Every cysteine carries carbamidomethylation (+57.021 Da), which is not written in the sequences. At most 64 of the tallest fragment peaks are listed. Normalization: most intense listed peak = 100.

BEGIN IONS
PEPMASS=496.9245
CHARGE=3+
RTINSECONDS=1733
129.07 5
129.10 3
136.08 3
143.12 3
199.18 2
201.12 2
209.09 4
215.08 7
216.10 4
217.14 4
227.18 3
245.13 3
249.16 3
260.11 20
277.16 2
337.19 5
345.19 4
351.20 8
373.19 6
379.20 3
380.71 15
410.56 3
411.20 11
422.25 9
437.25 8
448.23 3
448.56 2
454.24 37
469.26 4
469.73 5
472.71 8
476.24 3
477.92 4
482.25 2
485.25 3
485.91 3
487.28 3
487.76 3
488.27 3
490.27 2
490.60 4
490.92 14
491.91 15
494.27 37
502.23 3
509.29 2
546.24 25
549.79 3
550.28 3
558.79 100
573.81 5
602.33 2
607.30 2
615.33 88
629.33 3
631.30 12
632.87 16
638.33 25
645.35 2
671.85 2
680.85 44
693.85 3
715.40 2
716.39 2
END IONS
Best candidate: GAMLENLSPTSRGR
Estimated confidence: firm
Also possible: none
Modifications: none; Elemental formula: C60H105N21O21S; Error: +0.1 ppm; Explained intensity: 64%; Observed mass: 1487.752 Da; Order not fixed by the main ion series: P9-R14
Peak assignments: 129.07: b2, 201.12: int. LS, 217.14: int. ML-CO, 245.13: int. ML, 260.11: b3, 337.19: y6++, 345.19: a4, 373.19: b4, 380.71: y7++, 410.56: y11+++, 437.25: y8++, 454.24: y12+++, 477.92: y13+++, 490.92: precursor-H2O+++, 494.27: y9++, 502.23: b5, 549.79: y10-H2O++, 550.28: y10-NH3++, 558.79: y10++, 615.33: y11++, 671.85: y12-H2O++, 680.85: y12++

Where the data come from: Sample details: run type: standard. These are HCD spectra. The sample consists of synthetic peptides.